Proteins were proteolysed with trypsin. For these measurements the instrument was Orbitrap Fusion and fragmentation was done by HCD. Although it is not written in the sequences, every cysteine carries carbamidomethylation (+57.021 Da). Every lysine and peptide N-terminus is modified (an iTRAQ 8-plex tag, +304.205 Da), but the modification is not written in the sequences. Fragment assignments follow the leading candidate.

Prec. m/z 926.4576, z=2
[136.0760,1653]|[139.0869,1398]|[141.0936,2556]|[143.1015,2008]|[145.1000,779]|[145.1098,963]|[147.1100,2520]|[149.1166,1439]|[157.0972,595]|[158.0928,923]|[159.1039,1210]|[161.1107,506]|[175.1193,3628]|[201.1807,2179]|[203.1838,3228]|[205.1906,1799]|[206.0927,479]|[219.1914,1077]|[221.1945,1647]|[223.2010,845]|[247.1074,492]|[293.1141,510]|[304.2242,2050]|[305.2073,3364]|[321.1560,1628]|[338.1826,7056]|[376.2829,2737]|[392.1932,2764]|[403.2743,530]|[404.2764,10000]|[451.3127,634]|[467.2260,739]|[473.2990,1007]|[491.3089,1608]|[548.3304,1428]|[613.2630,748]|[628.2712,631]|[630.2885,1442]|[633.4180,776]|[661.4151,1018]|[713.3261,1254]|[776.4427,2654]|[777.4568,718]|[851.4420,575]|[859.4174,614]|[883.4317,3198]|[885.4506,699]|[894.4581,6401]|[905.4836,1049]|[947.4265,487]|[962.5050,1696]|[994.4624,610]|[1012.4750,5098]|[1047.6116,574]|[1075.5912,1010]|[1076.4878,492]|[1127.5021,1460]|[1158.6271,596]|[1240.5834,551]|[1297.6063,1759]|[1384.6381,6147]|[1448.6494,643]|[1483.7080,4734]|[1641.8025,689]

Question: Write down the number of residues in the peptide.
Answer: Its length is 13 residues.

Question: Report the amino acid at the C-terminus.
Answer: R = arginine.

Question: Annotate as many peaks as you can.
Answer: 404.2764 [b1] | 338.1826 [y2] | 894.4581 [p-CH4SO++] | 1384.6381 [y12-CH4SO] | 1012.4750 [y8-CH4SO] | 175.1193 [y1] | 883.4317 [y7-CH4SO] | 376.2829 [a1] | 776.4427 [b5] | 1297.6063 [y11-CH4SO] | 962.5050 [b7] | 136.0760 [imm Y] | 321.1560 [y2-NH3] | 491.3089 [b2] | 1127.5021 [y9-CH4SO] | 630.2885 [y4] | 548.3304 [b3] | 713.3261 [y5-CH4SO] | 905.4836 [b6] | 661.4151 [b4] | 1075.5912 [b8] | 473.2990 [b2-H2O] | 158.0928 [y1-NH3] | 633.4180 [a4] | 613.2630 [y4-NH3] | 467.2260 [y3] | 1448.6494 [y12] | 1158.6271 [b9-CH4SO] | 1240.5834 [y10-CH4SO] | 1076.4878 [y8] | 947.4265 [y7]

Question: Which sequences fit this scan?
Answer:
1. VSGLDEGLM[+15.9949]YEYR: 99%

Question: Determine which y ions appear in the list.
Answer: y1, y2, y3, y4, y7, y8 and y12.

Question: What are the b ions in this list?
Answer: b1, b2, b3, b4, b5, b6, b7 and b8.

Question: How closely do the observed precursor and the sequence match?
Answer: The error is -1.1 ppm, given a calculated m/z of 926.4586.

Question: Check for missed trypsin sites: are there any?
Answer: No missed cleavages.